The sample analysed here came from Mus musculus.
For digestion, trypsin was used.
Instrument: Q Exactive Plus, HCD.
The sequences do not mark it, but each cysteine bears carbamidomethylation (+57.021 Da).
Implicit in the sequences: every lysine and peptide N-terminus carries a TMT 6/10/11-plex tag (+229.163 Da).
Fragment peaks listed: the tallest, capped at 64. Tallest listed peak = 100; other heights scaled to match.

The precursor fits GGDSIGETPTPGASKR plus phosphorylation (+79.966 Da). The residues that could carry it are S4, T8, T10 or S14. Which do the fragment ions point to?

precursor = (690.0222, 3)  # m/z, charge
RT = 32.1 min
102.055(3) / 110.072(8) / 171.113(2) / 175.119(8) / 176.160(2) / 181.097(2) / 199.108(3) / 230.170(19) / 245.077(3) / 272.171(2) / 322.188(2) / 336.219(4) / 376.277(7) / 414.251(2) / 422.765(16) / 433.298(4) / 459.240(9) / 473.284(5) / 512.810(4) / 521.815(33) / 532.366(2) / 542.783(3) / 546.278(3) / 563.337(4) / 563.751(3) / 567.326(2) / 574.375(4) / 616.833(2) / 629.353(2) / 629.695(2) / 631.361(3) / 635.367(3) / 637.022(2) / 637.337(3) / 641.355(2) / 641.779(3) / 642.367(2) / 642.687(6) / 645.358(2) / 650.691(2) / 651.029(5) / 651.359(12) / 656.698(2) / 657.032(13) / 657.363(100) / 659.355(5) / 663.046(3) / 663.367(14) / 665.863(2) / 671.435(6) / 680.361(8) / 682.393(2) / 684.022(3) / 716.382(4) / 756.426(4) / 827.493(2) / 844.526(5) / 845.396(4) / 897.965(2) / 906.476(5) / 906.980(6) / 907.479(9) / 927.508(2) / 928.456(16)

Compatible with y_7^2 at 473.284 and y_8^2 at 521.815: T8. Not compatible: T10. Evidence: b_4 at 546.278, b_5 at 659.355 and b_6 at 716.382. Fits T8. Does not fit S4. y_6^2 at 422.765, y_7^2 at 473.284 and y_8^2 at 521.815 can be matched with the modification on T8, but not with it on S14. site: T8 | peptide: GGDSIGET[Phospho]PTPGASKR.

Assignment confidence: 85%
Lower-ranked matches: GGDSIGETPT[Phospho]PGASKR, probability 10%
Peak labels for the leading candidate:
mz,ion
102.055,imm(E)
171.113,IG internal
175.119,y_1
181.097,PT-18 internal
199.108,PT internal
230.170,tag ion
414.251,y_6-17^2
422.765,y_6^2
459.240,b_3
473.284,y_7^2
512.810,y_8-18^2
521.815,y_8^2
546.278,b_4
563.337,y_9-98^2
631.361,a_5
641.355,b_5-18
657.363,p-98^3
659.355,b_5
684.022,p-18^3
716.382,b_6
756.426,y_13-98^2
827.493,y_6-17
844.526,y_6
928.456,b_8-98